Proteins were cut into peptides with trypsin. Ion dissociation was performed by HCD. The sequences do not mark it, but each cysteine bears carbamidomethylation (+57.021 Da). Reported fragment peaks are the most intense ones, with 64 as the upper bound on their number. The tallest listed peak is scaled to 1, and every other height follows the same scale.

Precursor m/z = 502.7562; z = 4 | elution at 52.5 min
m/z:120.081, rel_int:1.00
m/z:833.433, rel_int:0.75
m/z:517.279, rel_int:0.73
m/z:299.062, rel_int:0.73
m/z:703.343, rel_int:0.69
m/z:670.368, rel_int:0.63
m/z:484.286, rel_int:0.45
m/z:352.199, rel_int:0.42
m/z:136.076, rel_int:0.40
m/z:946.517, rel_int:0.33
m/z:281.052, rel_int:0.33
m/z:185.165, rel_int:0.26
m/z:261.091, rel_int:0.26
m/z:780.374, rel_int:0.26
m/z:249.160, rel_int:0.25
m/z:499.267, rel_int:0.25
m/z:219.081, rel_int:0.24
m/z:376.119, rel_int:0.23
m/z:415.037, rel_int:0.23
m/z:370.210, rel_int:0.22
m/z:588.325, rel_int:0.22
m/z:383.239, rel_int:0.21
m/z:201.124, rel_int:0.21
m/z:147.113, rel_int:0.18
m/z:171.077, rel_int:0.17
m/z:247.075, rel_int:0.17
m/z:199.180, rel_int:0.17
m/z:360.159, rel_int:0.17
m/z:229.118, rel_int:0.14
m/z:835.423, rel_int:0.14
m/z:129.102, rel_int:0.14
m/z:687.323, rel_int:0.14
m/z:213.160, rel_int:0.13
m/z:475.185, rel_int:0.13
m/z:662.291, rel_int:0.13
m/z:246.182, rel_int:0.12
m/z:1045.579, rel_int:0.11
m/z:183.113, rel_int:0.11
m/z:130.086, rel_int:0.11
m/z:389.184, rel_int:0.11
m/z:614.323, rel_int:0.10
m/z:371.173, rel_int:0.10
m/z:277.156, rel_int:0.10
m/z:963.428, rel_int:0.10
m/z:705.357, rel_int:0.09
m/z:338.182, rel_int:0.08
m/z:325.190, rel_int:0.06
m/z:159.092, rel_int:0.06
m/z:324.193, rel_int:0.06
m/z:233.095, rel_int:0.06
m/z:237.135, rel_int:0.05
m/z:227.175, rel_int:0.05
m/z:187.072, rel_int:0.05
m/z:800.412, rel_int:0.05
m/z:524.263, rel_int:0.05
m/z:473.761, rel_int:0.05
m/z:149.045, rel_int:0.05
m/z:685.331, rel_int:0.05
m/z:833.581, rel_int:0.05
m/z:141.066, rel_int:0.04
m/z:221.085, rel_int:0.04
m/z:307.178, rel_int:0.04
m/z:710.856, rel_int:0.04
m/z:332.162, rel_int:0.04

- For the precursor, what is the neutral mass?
  The calculation (m/z − 1.00728) × 4 returns 2006.996 Da.

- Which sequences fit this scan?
  KGPSFADMEVLYWTHVK
Reliability: 0.99

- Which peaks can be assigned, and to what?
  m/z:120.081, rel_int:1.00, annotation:F immonium
m/z:833.433, rel_int:0.75, annotation:y6
m/z:517.279, rel_int:0.73, annotation:b5
m/z:299.062, rel_int:0.73, annotation:?
m/z:703.343, rel_int:0.69, annotation:b7
m/z:670.368, rel_int:0.63, annotation:y5
m/z:484.286, rel_int:0.45, annotation:y4
m/z:352.199, rel_int:0.42, annotation:b4-H2O
m/z:136.076, rel_int:0.40, annotation:Y immonium
m/z:946.517, rel_int:0.33, annotation:y7
m/z:281.052, rel_int:0.33, annotation:?
m/z:185.165, rel_int:0.26, annotation:int(VL-CO)
m/z:261.091, rel_int:0.26, annotation:int(ME)
m/z:780.374, rel_int:0.26, annotation:?
m/z:249.160, rel_int:0.25, annotation:int(LY-CO)
m/z:499.267, rel_int:0.25, annotation:b5-H2O
m/z:219.081, rel_int:0.24, annotation:int(DM-CO)
m/z:376.119, rel_int:0.23, annotation:int(DME)
m/z:415.037, rel_int:0.23, annotation:?
m/z:370.210, rel_int:0.22, annotation:b4
m/z:588.325, rel_int:0.22, annotation:?
m/z:383.239, rel_int:0.21, annotation:y3
m/z:201.124, rel_int:0.21, annotation:int(EV-CO)
m/z:147.113, rel_int:0.18, annotation:y1
m/z:171.077, rel_int:0.17, annotation:?
m/z:247.075, rel_int:0.17, annotation:int(DM)
m/z:199.180, rel_int:0.17, annotation:?
m/z:360.159, rel_int:0.17, annotation:int(MEV)
m/z:229.118, rel_int:0.14, annotation:int(EV)
m/z:835.423, rel_int:0.14, annotation:?
m/z:129.102, rel_int:0.14, annotation:y1-H2O
m/z:687.323, rel_int:0.14, annotation:?
m/z:213.160, rel_int:0.13, annotation:int(VL)
m/z:475.185, rel_int:0.13, annotation:int(DMEV)
m/z:662.291, rel_int:0.13, annotation:?
m/z:246.182, rel_int:0.12, annotation:y2
m/z:1045.579, rel_int:0.11, annotation:y8
m/z:183.113, rel_int:0.11, annotation:?
m/z:130.086, rel_int:0.11, annotation:y1-NH3
m/z:389.184, rel_int:0.11, annotation:int(GPSF)
m/z:614.323, rel_int:0.10, annotation:?
m/z:371.173, rel_int:0.10, annotation:?
m/z:277.156, rel_int:0.10, annotation:int(LY)
m/z:963.428, rel_int:0.10, annotation:b9
m/z:705.357, rel_int:0.09, annotation:?
m/z:338.182, rel_int:0.08, annotation:int(THV)
m/z:325.190, rel_int:0.06, annotation:?
m/z:159.092, rel_int:0.06, annotation:W immonium
m/z:324.193, rel_int:0.06, annotation:?
m/z:233.095, rel_int:0.06, annotation:int(ME-CO)
m/z:237.135, rel_int:0.05, annotation:int(HV)
m/z:227.175, rel_int:0.05, annotation:?
m/z:187.072, rel_int:0.05, annotation:int(AD)
m/z:800.412, rel_int:0.05, annotation:?
m/z:524.263, rel_int:0.05, annotation:int(WTHV)
m/z:473.761, rel_int:0.05, annotation:y7²⁺
m/z:149.045, rel_int:0.05, annotation:?
m/z:685.331, rel_int:0.05, annotation:b7-H2O
m/z:833.581, rel_int:0.05, annotation:?
m/z:141.066, rel_int:0.04, annotation:?
m/z:221.085, rel_int:0.04, annotation:?
m/z:307.178, rel_int:0.04, annotation:?
m/z:710.856, rel_int:0.04, annotation:y11²⁺
m/z:332.162, rel_int:0.04, annotation:int(PSF)

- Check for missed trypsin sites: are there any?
  The number of missed sites is 1: after K1.